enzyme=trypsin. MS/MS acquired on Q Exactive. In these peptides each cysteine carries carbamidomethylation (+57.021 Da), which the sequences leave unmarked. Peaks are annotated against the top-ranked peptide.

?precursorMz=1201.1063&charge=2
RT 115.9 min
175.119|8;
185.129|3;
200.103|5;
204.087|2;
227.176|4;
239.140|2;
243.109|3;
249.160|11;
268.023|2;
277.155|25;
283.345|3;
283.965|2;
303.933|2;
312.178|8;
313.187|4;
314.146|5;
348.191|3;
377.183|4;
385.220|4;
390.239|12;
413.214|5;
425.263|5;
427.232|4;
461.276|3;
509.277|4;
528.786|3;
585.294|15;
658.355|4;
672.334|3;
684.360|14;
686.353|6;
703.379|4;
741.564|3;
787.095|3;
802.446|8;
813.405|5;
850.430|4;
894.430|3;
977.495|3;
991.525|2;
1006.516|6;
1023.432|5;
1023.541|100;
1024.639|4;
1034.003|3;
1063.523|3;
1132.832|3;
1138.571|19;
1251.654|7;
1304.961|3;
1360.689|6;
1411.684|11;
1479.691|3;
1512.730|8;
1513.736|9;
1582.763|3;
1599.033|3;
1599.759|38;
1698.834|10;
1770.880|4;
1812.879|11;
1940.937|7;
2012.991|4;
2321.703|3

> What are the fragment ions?
y1 +R = 175.119; y2 +H = 312.178; y3 +L = 425.263; y4 +C = 585.294; y5 +V = 684.360; y6 +E = 813.405; y8 +PL = 1023.541; y9 +D = 1138.571; y10 +I = 1251.654; y11 +C = 1411.684; y12 +T = 1512.730; y13 +S = 1599.759; y14 +V = 1698.834; y15 +N = 1812.879; y16 +Q = 1940.937; b2 +YL = 277.155; b3 +L = 390.239; b4 +A = 461.276; b6 +QN = 703.379; b7 +V = 802.446; y8-17 = 1006.516; b6-17 = 686.353; a2 = 249.160; int(LA) = 185.129; int(AQ) = 200.103; int(LL) = 227.176; int(QN) = 243.109; int(LAQ) = 313.187; int(AQN) = 314.146; int(AQNV) = 413.214; int(LAQN) = 427.232; y12 isotope = 1513.736

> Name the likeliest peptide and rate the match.
1. YLLAQNVSTCIDPLEVCLHR	secure, 99%